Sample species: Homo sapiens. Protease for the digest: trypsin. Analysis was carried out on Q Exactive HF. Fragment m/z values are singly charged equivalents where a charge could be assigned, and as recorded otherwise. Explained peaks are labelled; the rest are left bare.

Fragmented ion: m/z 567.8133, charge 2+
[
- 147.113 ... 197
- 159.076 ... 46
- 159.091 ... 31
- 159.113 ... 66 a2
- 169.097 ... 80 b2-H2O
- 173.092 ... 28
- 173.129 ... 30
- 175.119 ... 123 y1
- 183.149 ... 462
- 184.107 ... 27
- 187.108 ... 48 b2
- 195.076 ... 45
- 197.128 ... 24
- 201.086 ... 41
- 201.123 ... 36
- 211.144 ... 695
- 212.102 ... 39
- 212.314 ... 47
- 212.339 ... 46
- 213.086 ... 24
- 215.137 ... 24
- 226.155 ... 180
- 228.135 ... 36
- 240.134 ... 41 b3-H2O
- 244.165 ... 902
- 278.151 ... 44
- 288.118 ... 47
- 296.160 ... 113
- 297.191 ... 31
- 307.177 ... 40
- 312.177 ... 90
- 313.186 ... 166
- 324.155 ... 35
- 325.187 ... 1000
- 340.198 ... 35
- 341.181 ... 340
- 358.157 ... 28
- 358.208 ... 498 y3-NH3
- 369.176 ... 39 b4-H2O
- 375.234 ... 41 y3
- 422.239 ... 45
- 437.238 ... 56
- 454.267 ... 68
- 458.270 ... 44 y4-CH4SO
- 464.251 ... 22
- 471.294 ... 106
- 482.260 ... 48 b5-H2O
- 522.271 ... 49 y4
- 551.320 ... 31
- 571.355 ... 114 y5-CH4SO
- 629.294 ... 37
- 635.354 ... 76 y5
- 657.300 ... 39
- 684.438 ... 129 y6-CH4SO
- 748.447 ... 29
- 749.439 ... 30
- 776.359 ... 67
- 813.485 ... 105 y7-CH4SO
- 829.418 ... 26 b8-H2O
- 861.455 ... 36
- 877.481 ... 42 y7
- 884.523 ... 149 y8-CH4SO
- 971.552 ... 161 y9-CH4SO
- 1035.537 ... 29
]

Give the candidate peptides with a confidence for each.
VSAELLM(ox)SIR - 99%